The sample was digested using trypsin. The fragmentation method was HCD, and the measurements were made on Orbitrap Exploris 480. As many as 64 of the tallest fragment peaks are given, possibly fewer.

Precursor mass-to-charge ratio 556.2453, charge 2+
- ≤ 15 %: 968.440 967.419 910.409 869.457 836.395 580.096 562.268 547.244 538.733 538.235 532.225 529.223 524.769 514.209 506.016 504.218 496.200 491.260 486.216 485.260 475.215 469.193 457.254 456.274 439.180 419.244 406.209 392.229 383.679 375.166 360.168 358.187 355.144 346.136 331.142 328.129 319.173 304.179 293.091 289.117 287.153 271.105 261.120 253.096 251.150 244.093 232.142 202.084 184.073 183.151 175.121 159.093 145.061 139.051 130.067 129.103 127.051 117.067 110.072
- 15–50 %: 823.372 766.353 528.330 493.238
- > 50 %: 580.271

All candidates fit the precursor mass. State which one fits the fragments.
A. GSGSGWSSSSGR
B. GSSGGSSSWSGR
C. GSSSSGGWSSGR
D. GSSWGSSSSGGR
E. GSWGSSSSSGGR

It is A, GSGSGWSSSSGR.

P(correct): 0.99
Explained peaks: a2 = 117.067, b2-18 = 127.051, b2 = 145.061, imm(W) = 159.093, y1 = 175.121, b3-18 = 184.073, b3 = 202.084, y2 = 232.142, a4 = 261.120, b4-18 = 271.105, b4 = 289.117, y3 = 319.173, b5-18 = 328.129, int(SGW) = 331.142, b5 = 346.136, y7-17^2 = 375.166, y7^2 = 383.679, y4 = 406.209, y10-18^2 = 475.215, y5 = 493.238, b6-18 = 514.209, b6 = 532.225, prec-18^2 = 547.244, y6-18 = 562.268, y6 = 580.271, y7 = 766.353, y8 = 823.372, y9 = 910.409, y10 = 967.419